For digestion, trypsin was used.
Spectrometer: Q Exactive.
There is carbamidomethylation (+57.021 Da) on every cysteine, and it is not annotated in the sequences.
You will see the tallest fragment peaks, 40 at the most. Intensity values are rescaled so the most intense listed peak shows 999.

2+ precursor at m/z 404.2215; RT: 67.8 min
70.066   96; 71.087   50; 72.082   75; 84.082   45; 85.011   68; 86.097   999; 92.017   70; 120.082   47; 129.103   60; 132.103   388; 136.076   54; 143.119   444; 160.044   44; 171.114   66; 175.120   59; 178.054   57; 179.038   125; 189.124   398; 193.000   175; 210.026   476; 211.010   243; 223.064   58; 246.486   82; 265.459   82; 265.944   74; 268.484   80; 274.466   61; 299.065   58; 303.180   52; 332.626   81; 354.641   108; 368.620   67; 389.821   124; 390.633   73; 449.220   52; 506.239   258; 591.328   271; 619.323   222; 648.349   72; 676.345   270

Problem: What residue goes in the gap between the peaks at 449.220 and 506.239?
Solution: A difference of 57.019 is observed; it matches glycine (G), residue mass 57.021.

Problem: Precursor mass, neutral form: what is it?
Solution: Using (m/z − 1.00728) × 2, the mass is 806.428 Da.

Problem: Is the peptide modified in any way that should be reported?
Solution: None.

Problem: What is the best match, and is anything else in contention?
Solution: RYEGLGI (98%)

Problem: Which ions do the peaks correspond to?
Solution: 86.10 is immonium L/I, 189.12 is y(2), 132.10 is y(1), 591.33 is a(5), 676.35 is b(6), 506.24 is b(4), 619.32 is b(5), 648.35 is a(6), 171.11 is y(2)-18, 136.08 is immonium Y, 449.22 is b(3)

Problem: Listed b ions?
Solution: b3, b4, b5 and b6.

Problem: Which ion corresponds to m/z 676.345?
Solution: The peak at m/z 676.345 is b(6): the first 6 residues (RYEGLG), charge 1+.

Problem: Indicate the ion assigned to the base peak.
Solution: The m/z 86.097 peak is immonium L/I, meaning the immonium ion of leucine or isoleucine.

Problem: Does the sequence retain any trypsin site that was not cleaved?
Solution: The count is 1, after R1.